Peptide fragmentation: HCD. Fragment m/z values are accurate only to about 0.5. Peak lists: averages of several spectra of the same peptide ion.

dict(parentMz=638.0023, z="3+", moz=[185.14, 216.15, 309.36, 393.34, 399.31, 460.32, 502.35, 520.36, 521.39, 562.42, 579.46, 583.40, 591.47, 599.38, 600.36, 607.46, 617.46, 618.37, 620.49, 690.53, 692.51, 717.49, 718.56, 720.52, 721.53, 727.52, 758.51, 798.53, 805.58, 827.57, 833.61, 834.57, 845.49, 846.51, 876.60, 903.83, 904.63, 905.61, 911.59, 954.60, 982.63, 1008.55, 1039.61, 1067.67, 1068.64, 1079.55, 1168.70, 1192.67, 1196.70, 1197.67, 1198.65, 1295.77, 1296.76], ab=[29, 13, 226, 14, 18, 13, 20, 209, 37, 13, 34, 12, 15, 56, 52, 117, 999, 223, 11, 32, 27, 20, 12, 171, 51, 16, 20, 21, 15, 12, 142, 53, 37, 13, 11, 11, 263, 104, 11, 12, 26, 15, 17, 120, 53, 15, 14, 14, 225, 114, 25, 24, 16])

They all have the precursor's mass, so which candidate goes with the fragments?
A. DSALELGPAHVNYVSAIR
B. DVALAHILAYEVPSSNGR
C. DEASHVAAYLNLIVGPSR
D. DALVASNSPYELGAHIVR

B fits best. Matched ions (b and y): 0 for A, 15 for B, 2 for C and 3 for D.

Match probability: 99%
Identified fragments: y6++ = 309.36; b4+ = 399.31; y5-H2O+ = 502.35; y5+ = 520.36; y5+ M+1 = 521.39; a6+ = 579.46; b6+ = 607.46; y6+ = 617.46; y6+ M+1 = 618.37; a7+ = 692.51; b7+ = 720.52; b7+ M+1 = 721.53; b8+ = 833.61; b8+ M+1 = 834.57; y8+ = 845.49; y8+ M+1 = 846.51; b9+ = 904.63; b9+ M+1 = 905.61; y9+ = 1008.55; b10+ = 1067.67; b10+ M+1 = 1068.64; y11+ = 1192.67; b11+ = 1196.70; b11+ M+1 = 1197.67; b12+ = 1295.77; b12+ M+1 = 1296.76